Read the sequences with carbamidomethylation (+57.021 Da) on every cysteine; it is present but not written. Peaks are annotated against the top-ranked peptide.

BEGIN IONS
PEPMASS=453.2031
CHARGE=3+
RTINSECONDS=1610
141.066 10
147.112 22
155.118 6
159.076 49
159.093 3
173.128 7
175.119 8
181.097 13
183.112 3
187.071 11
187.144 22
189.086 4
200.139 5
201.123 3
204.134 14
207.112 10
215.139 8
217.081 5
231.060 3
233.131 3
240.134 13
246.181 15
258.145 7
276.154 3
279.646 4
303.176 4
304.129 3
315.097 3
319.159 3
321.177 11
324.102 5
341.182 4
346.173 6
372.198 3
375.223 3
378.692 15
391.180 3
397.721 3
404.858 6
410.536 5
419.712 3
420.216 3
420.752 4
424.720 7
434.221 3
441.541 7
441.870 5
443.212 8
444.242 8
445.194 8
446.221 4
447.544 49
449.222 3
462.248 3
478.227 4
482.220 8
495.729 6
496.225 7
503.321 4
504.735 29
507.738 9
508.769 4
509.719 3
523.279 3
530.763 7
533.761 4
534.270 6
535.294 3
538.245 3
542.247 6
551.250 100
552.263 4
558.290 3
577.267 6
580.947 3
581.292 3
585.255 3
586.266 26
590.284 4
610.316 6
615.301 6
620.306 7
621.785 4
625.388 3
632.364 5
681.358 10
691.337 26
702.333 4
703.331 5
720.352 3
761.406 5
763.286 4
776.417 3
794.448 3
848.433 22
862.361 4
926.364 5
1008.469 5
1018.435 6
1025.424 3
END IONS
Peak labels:
y1	147.112
a2	159.076
b2	187.071
y2	246.181
y6-18^2	372.198
y3	375.223
y9^3	391.180
y7^2	424.720
y8-18^2	495.729
y8-17^2	496.225
y4	503.321
y8^2	504.735
y9-18^2	577.267
y9^2	586.266
y10^2	621.785
y5	632.364
y6	761.406
y7	848.433
y8	1008.469
Putative IDs:
#1 DAYCSEEKEVK - confident, 99%
Elemental formula: C56H88N14O23S | Calculated monoisotopic mass: 1356.5867 Da | Error: +0.5 ppm | Share of listed intensity explained: 28% | Bond coverage: 10 of 10 | Stretches of unproven order: none

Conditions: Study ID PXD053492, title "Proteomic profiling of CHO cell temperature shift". The specimen is from Cricetulus griseus. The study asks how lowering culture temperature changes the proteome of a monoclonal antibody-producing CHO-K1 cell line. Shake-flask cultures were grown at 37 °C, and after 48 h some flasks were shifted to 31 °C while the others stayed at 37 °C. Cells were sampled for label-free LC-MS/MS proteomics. Experimental condition: strain: CHO-K1 (monoclonal antibody producing); material: cells; medium: SFM-II; treatment: 37 °C (no shift). The proteins were cleaved with trypsin. Instrument = Orbitrap Eclipse; fragmentation = HCD.